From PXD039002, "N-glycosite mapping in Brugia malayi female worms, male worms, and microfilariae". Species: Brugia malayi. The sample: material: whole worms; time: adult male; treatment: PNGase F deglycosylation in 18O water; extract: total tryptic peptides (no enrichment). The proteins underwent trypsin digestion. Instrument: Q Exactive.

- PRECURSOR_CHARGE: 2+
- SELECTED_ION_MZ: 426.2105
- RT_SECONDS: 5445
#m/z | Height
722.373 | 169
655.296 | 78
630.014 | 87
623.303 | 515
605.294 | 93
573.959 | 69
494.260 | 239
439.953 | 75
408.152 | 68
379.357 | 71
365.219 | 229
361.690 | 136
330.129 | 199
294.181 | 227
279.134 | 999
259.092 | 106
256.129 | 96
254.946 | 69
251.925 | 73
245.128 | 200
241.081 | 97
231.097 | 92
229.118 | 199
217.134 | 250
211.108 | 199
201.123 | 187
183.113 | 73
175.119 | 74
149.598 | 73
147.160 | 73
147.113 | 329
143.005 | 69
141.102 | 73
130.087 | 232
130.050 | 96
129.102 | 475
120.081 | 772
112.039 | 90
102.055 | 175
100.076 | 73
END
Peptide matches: {"[Acetyl]-SVEEAFK": "confident, 99%"}
Error: -0.9 ppm
Backbone bonds with an ion: 6 of 6
Measured neutral mass: 850.406 Da
Order taken from the database: none
Marked peaks:
102.055 → a1
120.081 → immonium F
129.102 → y1-H2O
130.050 → b1
130.087 → y1-NH3
147.113 → y1
201.123 → a2
211.108 → b2-H2O
229.118 → b2
231.097 → EE-CO internal
241.081 → EE-H2O internal
259.092 → EE internal
294.181 → y2
330.129 → EEA internal
361.690 → y6^2
365.219 → y3
494.260 → y4
605.294 → y5-H2O
623.303 → y5
722.373 → y6